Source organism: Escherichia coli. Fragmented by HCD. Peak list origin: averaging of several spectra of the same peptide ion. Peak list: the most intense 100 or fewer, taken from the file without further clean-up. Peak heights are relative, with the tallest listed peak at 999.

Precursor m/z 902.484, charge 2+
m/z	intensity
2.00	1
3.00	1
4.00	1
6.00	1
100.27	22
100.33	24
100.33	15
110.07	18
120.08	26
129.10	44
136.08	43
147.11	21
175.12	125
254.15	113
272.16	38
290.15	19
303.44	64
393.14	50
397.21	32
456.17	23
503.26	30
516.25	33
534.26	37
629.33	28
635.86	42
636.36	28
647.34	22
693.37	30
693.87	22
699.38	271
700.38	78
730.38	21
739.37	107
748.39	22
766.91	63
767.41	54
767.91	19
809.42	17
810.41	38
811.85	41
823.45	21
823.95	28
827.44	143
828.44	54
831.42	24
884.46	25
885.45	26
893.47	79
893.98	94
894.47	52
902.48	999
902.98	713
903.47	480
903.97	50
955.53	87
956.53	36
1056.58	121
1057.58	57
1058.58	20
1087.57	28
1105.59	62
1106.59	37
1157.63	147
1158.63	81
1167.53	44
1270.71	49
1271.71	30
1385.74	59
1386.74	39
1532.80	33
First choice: GTIFDLTTKQPVNVDR, 99%
Theoretical neutral mass: 1802.9527 Da
Ion assignments: 175.12 is y1; 290.15 is y2; 503.26 is y4; 699.38 is y6; 827.44 is y7; 955.53 is y8; 1056.58 is y9; 1157.63 is y10; 1270.71 is y11; 635.86 is y11++; 1385.74 is y12; 693.37 is y12++; 1532.80 is y13; 766.91 is y13++; 823.45 is y14++; 272.16 is b3; 534.26 is b5; 647.34 is b6; 748.39 is b7; 1105.59 is b10; 809.42 is y7-H2O; 810.41 is y7-NH3; 254.15 is b3-H2O; 516.25 is b5-H2O; 629.33 is b6-H2O; 730.38 is b7-H2O; 831.42 is b8-H2O; 1087.57 is b10-H2O; 893.47 is prec-H2O++; 902.48 is prec++; 120.08 is F immonium; 636.36 is y11++ iso1; 693.87 is y12++ iso1; 700.38 is y6 iso1; 767.41 is y13++ iso1; 767.91 is y13++ iso2; 823.95 is y14++ iso1; 828.44 is y7 iso1; 893.98 is prec-H2O++ iso1; 894.47 is prec-H2O++ iso2; 902.98 is prec++ iso1; 903.47 is prec++ iso2; 903.97 is prec++ iso3; 956.53 is y8 iso1; 1057.58 is y9 iso1; 1058.58 is y9 iso2; 1106.59 is b10 iso1; 1158.63 is y10 iso1; 1271.71 is y11 iso1; 1386.74 is y12 iso1